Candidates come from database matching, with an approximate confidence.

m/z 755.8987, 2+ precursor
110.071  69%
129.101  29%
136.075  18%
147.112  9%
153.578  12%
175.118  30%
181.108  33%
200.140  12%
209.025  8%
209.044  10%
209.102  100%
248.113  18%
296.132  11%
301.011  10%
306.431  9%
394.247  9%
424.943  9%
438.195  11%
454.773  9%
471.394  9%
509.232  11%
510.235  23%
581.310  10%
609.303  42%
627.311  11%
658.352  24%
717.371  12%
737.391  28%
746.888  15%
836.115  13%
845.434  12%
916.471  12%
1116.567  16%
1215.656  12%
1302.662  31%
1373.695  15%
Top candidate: HASVSLAQAASLAER
Probability: 90%
Modified residues: none | From protein: PepSY domain-containing protein (NITMOv2_2572, A0A0K2GDF8) | Location: 33-47 | Species: Nitrospira moscoviensis
Peak labels: 175.118 = y1 +R, 717.371 = y7, 845.434 = y8 +Q, 916.471 = y9 +A, 1215.656 = y12 +VSL, 1302.662 = y13 +S, 209.102 = b2 +HA, 296.132 = b3 +S, 181.108 = a2, 746.888 = precursor-H2O^2+, 110.071 = immonium H

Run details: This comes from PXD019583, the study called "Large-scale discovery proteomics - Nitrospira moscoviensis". The sample was sourced from Nitrospira moscoviensis. Recorded for this sample: run type: fraction series; strain: M-1; genome: NZ_CP011801.1; material: cells; medium: NOB mineral salts medium with nitrite; setting: membrane bioreactor, steady state; extract: soluble protein fraction, high pH reversed-phase fractionated; fraction: high pH fraction 4. Digested with trypsin. Run on Q Exactive.